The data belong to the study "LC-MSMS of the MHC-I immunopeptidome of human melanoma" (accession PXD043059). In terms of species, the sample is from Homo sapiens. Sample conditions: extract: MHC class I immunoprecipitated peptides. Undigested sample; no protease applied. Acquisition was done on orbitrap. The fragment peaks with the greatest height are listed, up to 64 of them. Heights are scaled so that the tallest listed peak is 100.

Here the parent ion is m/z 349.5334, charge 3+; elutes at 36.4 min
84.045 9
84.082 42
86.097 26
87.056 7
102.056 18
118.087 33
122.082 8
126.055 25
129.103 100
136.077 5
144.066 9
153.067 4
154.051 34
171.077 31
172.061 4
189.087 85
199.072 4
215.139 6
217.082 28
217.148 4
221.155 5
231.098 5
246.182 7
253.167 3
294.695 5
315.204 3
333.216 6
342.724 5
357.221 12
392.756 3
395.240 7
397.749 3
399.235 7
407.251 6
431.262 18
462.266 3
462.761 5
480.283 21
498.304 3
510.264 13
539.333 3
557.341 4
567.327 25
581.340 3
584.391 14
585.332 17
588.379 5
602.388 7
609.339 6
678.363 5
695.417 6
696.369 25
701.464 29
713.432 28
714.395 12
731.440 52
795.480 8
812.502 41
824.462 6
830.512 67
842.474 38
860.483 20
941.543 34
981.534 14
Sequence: SEELRVSKV
Estimated probability: 99%
Mods: none
Elemental formula: C44H79N13O16
Calculated mass: 1045.5768 Da
Precursor error: +1.5 ppm
Share of listed intensity explained: 47%
Backbone bonds with an ion: 7 of 8
Source protein: EPM2A-interacting protein 1 (EPM2AIP1, Q7L775)
Protein positions: 395-403
Organism: Homo sapiens
Precursor neutral mass: 1045.578 Da
What each peak is:
118.087 → y1
246.182 → y2
333.216 → y3
588.379 → y5
294.695 → y5^2
701.464 → y6
830.512 → y7
480.283 → y8^2
217.082 → b2
315.204 → y3-H2O
342.724 → y6-NH3^2
812.502 → y7-H2O
407.251 → y7-NH3^2
941.543 → y8-H2O
199.072 → b2-H2O
696.369 → b6-H2O
189.087 → a2
399.235 → ELR internal
498.304 → ELRV internal
84.045 → imm(E-H2O)
84.082 → imm(K-NH3)
86.097 → imm(L/I)
102.056 → imm(E)